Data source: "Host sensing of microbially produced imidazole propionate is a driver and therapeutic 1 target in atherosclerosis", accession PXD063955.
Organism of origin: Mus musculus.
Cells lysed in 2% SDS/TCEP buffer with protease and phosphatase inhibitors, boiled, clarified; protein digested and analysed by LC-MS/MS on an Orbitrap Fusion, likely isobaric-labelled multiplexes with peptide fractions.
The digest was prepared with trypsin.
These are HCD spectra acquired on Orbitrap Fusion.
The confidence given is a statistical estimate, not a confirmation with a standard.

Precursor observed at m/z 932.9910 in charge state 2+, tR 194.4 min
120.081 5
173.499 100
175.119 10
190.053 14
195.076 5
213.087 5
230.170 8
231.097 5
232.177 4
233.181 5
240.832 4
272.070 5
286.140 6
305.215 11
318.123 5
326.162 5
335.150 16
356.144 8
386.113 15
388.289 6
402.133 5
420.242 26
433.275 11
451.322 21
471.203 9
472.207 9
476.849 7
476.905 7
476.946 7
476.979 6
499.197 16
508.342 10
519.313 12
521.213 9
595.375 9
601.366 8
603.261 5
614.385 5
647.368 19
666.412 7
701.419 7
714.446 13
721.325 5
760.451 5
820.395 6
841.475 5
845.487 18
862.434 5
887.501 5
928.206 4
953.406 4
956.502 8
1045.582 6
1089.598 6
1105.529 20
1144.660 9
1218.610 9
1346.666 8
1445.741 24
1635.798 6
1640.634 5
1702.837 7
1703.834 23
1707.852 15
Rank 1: (+304.21)-DVQIGDIVTVGEC(+57.02)R (firm, 99%)
Backbone bonds with an ion: 9 of 13
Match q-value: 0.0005
Observed mass: 1863.967 Da
Order not fixed by the main ion series: G5-I7, T9-V10, G11-E12
Peaks accounted for:
y1+: 175.119
IGD internal: 286.140
intact tag: 305.215
y2-NH3+: 318.123
y2+: 335.150
b1+: 420.242
b2+: 519.313
y4+: 521.213
y5-NH3+: 603.261
b3+: 647.368
y6+: 721.325
b4+: 760.451
y7+: 820.395
b7+: 1045.582
y10+: 1105.529
b8+: 1144.660
y11+: 1218.610
y12+: 1346.666
y13+: 1445.741